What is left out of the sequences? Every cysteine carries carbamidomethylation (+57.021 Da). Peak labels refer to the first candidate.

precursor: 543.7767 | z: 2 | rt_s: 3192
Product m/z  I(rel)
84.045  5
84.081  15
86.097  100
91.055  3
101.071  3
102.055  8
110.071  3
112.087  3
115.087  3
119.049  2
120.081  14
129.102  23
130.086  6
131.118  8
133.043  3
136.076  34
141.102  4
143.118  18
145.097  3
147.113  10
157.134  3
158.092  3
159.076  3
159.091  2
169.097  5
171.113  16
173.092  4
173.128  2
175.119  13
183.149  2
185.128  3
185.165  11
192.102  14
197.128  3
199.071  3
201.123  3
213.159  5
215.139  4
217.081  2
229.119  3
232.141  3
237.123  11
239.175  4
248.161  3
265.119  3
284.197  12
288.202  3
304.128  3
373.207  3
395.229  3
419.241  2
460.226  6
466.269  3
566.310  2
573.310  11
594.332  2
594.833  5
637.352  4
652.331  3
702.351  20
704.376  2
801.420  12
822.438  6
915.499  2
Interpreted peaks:
147.113	y1
248.161	y2
395.229	y3
466.269	y4
652.331	y6
822.438	y8
265.119	b2
129.102	y1-H2O
130.086	y1-NH3
304.128	b3-H2O
237.123	a2
143.118	internal GL-CO
157.134	internal LA-CO
159.076	internal TG
171.113	internal GL
185.128	internal LA
84.081	Imm-K-NH3
86.097	Imm-L/I
120.081	Imm-F
136.076	Imm-Y
Peptide matches:
1) YTGLADAFTK 0.99
Mods: none; Chemical formula: C50H75N11O16; Theoretical neutral mass: 1085.5393 Da; Share of listed intensity explained: 56%; Bond coverage: 6 of 9; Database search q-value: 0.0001; Protein match: Mitochondrial carrier protein (PANT1444_LOCUS5938, A0A7S0EB55); Organism: Phaeocystis antarctica; Neutral mass: 1085.539 Da

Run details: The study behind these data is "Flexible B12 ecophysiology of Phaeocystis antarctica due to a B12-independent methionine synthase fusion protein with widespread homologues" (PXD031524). Derived from Phaeocystis antarctica. Peptides were generated by digestion with trypsin. Mass spectrometer used: Q Exactive.